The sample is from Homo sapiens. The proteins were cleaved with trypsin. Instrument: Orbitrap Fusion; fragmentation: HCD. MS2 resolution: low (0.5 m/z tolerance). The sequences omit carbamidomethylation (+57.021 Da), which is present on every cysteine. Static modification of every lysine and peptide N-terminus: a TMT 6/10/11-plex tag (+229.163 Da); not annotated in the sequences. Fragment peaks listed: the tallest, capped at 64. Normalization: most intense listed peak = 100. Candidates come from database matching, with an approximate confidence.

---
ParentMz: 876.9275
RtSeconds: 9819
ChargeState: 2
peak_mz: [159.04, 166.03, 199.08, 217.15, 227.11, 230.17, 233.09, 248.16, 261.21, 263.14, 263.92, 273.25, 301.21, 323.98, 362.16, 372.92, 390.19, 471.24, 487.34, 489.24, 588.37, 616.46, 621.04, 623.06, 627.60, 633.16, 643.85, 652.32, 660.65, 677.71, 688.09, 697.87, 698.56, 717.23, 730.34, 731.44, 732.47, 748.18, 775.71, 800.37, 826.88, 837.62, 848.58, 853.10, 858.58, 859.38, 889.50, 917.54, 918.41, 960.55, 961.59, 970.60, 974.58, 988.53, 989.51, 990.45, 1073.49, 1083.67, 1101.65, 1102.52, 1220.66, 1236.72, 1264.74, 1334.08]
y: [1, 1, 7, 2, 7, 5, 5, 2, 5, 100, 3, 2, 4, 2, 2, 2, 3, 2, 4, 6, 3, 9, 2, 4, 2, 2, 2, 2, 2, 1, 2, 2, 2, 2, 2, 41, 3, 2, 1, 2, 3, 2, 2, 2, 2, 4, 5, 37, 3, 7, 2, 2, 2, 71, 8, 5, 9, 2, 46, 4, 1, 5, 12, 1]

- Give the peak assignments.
  y2 +PF = 263.14 | y4 +PE = 489.24 | y5 +Y = 652.32 | b1 +A = 301.21 | b2 +W = 487.34 | b3 +E = 616.46 | b4 +D = 731.44 | b5 +W = 917.54 | b6 +A = 988.53 | b7 +I = 1101.65 | b8 +Y = 1264.74 | b6-H2O = 970.60 | a1 = 273.25 | a3 = 588.37 | a5 = 889.50 | a6 = 960.55 | a7 = 1073.49 | a8 = 1236.72 | b4+i = 732.47 | b5+i = 918.41 | b6+i = 989.51 | b7+i = 1102.52

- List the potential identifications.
  AWEDWAIYPEPF [99%]

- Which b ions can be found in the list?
  b1, b2, b3, b4, b5, b6, b7 and b8.

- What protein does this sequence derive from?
  U2 snRNP-associated SURP motif-containing protein (U2SURP, O15042), residues 656 to 667.

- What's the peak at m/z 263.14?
  m/z 263.14 corresponds to y2, i.e. the last 2 residues (PF), charge 1+.

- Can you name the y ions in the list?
  y2, y4 and y5.